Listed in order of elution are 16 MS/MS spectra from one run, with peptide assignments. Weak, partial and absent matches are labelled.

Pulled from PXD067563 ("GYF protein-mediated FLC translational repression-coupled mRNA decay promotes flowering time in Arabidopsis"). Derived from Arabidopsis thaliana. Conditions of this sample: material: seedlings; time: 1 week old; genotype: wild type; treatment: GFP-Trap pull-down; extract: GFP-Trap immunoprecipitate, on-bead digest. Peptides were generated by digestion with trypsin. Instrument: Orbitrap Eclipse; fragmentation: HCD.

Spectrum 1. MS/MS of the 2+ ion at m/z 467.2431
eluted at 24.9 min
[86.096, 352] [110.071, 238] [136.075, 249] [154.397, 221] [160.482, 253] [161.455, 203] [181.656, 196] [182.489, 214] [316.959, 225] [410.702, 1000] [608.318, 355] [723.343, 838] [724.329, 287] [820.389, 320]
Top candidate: LPDGNYVR
Confidence in the match: 0.85
Mass error: +0.1 ppm
Measured neutral mass: 932.472 Da
Matched peaks:
608.318 → y5
723.343 → y6 +D
820.389 → y7 +P
410.702 → y7^2
86.096 → imm. L/I
136.075 → imm. Y

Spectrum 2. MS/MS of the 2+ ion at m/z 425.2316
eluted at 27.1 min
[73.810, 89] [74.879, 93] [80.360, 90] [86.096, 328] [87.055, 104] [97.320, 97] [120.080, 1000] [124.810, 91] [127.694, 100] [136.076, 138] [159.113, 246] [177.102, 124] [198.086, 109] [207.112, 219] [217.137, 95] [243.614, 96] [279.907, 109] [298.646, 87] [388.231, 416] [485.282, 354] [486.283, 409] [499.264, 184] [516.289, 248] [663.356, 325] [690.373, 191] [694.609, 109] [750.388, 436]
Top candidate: VSFQGVGR
Confidence in the match: 0.90
Mass error: -2.1 ppm
Measured neutral mass: 848.449 Da
Matched peaks:
388.231 → y4
516.289 → y5 +Q
663.356 → y6 +F
750.388 → y7 +S
499.264 → y5-NH3
159.113 → a2
120.080 → imm. F

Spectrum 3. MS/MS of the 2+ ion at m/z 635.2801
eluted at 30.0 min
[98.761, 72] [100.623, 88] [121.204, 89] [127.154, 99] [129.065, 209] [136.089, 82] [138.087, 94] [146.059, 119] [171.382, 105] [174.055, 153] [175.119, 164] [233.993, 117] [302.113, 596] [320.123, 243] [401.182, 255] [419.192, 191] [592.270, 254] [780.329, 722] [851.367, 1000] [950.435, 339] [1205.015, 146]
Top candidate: none found
Measured neutral mass: 1268.546 Da

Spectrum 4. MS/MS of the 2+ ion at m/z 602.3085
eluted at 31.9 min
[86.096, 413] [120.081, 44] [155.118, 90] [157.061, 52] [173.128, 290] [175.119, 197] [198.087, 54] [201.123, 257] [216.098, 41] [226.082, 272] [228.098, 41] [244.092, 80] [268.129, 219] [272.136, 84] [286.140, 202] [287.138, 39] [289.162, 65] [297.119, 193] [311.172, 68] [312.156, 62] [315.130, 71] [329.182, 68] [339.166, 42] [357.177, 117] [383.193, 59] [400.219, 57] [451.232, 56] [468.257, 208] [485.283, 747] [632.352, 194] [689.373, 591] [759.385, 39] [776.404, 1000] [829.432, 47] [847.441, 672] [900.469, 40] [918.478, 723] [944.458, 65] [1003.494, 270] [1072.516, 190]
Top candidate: no peptide assigned
Measured neutral mass: 1202.602 Da

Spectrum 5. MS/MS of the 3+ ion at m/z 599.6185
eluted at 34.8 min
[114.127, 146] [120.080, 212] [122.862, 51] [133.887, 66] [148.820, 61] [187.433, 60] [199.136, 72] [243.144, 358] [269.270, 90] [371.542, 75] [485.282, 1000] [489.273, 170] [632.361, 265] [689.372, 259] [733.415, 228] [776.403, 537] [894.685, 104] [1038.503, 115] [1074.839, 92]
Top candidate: RVAGTFGYM[Oxidation]SPEYFR
Confidence in the match: 0.30
Measured neutral mass: 1795.834 Da
Matched peaks:
485.282 → b5
243.144 → b5^2
632.361 → b6 +F
689.372 → b7 +G
120.080 → b2-NH3^2

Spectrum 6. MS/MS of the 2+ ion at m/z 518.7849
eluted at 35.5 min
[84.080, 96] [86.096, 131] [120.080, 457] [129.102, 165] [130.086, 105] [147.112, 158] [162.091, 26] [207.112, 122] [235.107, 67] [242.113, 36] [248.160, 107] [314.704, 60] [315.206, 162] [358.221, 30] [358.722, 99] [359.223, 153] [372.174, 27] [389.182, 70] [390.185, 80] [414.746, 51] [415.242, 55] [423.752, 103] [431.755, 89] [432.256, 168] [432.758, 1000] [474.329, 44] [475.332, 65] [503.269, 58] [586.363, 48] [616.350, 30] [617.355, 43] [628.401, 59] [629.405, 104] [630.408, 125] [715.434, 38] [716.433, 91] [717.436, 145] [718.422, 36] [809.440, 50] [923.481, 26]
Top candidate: INAEYLVSK
Confidence in the match: 0.50
Measured neutral mass: 1035.555 Da
Matched peaks:
147.112 → y1 +K
809.440 → y7
923.481 → y8 +N
129.102 → y1-H2O
130.086 → y1-NH3
315.206 → y3-H2O
84.080 → imm. K-NH3
86.096 → imm. L/I

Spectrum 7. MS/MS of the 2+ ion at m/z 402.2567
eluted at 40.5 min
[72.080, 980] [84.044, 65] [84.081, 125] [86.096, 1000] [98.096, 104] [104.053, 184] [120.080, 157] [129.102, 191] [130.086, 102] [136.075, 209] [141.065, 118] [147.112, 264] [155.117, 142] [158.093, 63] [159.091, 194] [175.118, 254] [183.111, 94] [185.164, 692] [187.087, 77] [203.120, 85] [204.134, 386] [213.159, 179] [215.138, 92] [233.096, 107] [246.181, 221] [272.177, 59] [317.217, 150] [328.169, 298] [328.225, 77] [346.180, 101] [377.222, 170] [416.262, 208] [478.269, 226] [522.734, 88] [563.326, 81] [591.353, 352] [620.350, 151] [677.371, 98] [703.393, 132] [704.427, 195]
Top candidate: VLLTMVK
Confidence in the match: 0.80
Not ruled out: IVITMVK [0.15]
The fragments do not clearly separate these candidates.
Measured neutral mass: 802.499 Da
Matched peaks for the first candidate:
147.112 → y1 +K
246.181 → y2 +V
377.222 → y3 +M
478.269 → y4 +T
591.353 → y5 +L
213.159 → b2 +VL
129.102 → y1-H2O
130.086 → y1-NH3
185.164 → a2
215.138 → LT internal
233.096 → TM internal
328.169 → LTM-H2O internal
328.225 → LLT internal
346.180 → LTM internal
72.080 → imm. V
84.081 → imm. K-NH3
86.096 → imm. L/I
104.053 → imm. M

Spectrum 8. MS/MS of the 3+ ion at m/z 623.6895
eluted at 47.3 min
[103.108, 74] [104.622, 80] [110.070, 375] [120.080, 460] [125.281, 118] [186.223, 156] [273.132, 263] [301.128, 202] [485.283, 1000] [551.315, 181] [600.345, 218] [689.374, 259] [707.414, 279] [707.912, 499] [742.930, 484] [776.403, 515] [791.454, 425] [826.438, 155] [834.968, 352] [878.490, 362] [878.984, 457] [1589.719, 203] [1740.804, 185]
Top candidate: LSSPATLNSRVATVSLPR
Confidence in the match: 0.90
Mass error: -0.7 ppm
Source protein: Trypsin (P00761)
Residues: 98-115
Measured neutral mass: 1868.047 Da
Matched peaks:
600.345 → y11^2
707.414 → y13^2 +TL
742.930 → y14^2 +A
791.454 → y15^2 +P
834.968 → y16^2 +S
878.490 → y17^2 +S
878.984 → y17^2 iso1

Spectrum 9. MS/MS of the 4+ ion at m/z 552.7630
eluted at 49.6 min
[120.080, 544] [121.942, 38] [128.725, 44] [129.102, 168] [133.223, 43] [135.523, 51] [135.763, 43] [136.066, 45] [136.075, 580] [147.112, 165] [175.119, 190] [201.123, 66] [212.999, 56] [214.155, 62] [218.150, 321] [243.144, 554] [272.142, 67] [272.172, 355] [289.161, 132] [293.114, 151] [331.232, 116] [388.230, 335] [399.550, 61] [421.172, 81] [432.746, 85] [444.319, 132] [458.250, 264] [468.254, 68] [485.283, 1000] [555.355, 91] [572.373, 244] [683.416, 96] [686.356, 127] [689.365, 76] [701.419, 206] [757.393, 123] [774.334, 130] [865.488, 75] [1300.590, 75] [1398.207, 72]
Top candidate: no confident match
Measured neutral mass: 2207.023 Da

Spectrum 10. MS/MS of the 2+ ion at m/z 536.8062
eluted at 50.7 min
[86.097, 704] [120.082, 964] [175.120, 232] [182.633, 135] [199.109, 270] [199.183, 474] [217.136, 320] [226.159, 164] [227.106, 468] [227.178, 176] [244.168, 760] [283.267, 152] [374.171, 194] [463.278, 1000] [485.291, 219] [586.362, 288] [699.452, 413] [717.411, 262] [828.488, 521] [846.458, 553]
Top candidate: FPELTLQPK
Confidence in the match: 0.90
Mass error: +1.3 ppm
Measured neutral mass: 1071.598 Da
Matched peaks:
244.168 → y2 +PK
586.362 → y5 +TLQ
699.452 → y6 +L
828.488 → y7 +E
463.278 → y8^2 +P
374.171 → b3 +FPE
226.159 → y2-H2O
217.136 → a2
199.109 → PE-CO internal
227.106 → PE internal
86.097 → imm. L/I
120.082 → imm. F

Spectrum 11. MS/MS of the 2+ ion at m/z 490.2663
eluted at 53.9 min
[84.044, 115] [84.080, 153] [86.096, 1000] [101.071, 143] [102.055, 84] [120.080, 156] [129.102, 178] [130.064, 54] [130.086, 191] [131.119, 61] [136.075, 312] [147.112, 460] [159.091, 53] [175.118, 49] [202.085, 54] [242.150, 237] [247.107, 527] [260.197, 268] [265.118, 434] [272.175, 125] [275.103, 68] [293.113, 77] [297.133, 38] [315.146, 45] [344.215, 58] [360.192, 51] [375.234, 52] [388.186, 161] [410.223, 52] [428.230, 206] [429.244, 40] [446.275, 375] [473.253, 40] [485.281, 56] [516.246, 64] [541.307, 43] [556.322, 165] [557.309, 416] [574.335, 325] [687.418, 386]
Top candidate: EYLQWLK
Confidence in the match: 0.90
Mass error: +0.6 ppm
Measured neutral mass: 978.518 Da
Matched peaks:
147.112 → y1 +K
260.197 → y2 +L
446.275 → y3 +W
574.335 → y4 +Q
687.418 → y5 +L
344.215 → y5^2
293.113 → b2 +EY
129.102 → y1-H2O
130.086 → y1-NH3
556.322 → y4-H2O
557.309 → y4-NH3
275.103 → b2-H2O
388.186 → b3-H2O
516.246 → b4-H2O
102.055 → a1
265.118 → a2
242.150 → LQ internal
315.146 → QW internal
428.230 → LQW internal
84.044 → imm. E-H2O
84.080 → imm. K-NH3
86.096 → imm. L/I
101.071 → imm. Q
136.075 → imm. Y
159.091 → imm. W

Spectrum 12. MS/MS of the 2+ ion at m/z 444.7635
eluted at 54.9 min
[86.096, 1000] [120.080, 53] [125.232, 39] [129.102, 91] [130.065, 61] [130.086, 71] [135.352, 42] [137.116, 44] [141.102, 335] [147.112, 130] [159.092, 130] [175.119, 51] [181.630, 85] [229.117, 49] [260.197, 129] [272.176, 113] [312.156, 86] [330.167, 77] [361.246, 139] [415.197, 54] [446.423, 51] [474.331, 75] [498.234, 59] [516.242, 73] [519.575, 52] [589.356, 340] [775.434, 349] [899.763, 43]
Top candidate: IWDITLK
Confidence in the match: 0.98
Mass error: +0.9 ppm
Measured neutral mass: 887.512 Da
Matched peaks:
147.112 → y1 +K
260.197 → y2 +L
361.246 → y3 +T
474.331 → y4 +I
589.356 → y5 +D
775.434 → y6 +W
415.197 → b3 +IWD
129.102 → y1-H2O
130.086 → y1-NH3
272.176 → a2
229.117 → DI internal
312.156 → DIT-H2O internal
330.167 → DIT internal
516.242 → WDIT internal
86.096 → imm. L/I
159.092 → imm. W

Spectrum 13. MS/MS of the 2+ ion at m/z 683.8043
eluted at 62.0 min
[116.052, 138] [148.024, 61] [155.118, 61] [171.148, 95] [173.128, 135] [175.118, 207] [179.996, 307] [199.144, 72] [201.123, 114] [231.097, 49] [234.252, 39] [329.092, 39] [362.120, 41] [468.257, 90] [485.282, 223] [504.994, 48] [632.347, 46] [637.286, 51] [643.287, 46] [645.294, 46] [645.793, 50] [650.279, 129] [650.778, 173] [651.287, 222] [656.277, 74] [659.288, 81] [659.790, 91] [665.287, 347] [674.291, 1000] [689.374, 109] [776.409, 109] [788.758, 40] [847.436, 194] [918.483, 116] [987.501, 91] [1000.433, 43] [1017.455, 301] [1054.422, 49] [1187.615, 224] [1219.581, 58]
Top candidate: no confident match
Measured neutral mass: 1365.594 Da

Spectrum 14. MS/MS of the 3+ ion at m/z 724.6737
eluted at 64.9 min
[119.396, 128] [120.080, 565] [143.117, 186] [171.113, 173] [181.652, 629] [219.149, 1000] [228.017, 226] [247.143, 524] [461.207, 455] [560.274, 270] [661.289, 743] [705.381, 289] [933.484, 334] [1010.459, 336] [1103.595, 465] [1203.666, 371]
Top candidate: GILGYTEDDVVSTDFVGDNR
Confidence in the match: 0.60
Measured neutral mass: 2170.999 Da
Matched peaks:
461.207 → y4
560.274 → y5 +V
1010.459 → y9
171.113 → b2 +GI
143.117 → a2
120.080 → imm. F

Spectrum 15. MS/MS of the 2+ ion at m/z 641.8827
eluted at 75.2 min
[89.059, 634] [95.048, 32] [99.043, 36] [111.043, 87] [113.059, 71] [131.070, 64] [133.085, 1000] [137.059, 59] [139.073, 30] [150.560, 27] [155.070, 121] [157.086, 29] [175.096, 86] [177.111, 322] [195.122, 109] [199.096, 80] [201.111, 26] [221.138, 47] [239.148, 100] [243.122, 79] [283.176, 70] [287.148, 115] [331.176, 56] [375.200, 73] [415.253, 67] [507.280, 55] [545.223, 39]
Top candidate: unknown
Measured neutral mass: 1281.751 Da

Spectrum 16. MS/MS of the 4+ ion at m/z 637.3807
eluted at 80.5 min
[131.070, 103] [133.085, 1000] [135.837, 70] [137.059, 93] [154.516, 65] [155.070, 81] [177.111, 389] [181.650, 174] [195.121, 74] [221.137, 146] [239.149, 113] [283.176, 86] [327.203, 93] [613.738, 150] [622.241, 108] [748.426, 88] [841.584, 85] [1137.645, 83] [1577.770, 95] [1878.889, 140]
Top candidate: unknown
Measured neutral mass: 2545.494 Da